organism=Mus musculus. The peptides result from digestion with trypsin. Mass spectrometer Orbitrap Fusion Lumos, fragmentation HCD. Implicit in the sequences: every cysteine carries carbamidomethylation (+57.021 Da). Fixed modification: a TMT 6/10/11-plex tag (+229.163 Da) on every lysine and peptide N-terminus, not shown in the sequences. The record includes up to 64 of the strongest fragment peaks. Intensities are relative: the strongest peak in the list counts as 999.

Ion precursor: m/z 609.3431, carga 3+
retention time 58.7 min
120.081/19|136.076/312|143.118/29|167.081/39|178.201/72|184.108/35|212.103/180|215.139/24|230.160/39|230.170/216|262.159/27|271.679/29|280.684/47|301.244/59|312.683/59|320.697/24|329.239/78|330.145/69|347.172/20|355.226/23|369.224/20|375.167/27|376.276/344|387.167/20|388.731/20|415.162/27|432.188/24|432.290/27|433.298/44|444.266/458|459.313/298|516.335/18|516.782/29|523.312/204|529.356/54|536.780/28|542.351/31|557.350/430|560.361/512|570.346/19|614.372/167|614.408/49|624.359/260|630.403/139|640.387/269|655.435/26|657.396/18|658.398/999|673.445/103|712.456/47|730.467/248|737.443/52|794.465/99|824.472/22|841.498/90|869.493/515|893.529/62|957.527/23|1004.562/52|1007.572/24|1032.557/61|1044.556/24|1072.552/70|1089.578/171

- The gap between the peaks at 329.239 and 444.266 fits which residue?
  A gap of 115.027 fits aspartate (D), residue mass 115.027.

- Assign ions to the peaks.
  376.276: y1, 523.312: y2, 262.159: y2 2+, 624.359: y3, 312.683: y3 2+, 737.443: y4, 369.224: y4 2+, 794.465: y5, 957.527: y6, 329.239: b1, 444.266: b2, 557.350: b3, 658.398: b4, 869.493: b6, 1032.557: b7, 1089.578: b8, 459.313: y2-CH4SO, 230.160: y2-CH4SO 2+, 560.361: y3-CH4SO, 280.684: y3-CH4SO 2+, 673.445: y4-CH4SO, 730.467: y5-CH4SO, 388.731: y5-H2O 2+, 893.529: y6-CH4SO, 1007.572: y7-CH4SO, 640.387: b4-H2O, 1072.552: b8-NH3, 301.244: a1, 529.356: a3, 630.403: a4, 841.498: a6, 1004.562: a7, 184.108: int PN-CO, 212.103: int PN, 215.139: int LT, 375.167: int PNY, 432.188: int PNYG, 136.076: immonium Y, 230.170: cleaved tag

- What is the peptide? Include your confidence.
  {"VDLTPNYGLTM(+15.99)K": "99%"}

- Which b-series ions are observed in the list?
  b1, b2, b3, b4, b6, b7 and b8.

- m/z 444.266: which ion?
  Ion: b2. m/z: 444.266. Corresponds to the first 2 residues (VD), charge 1+.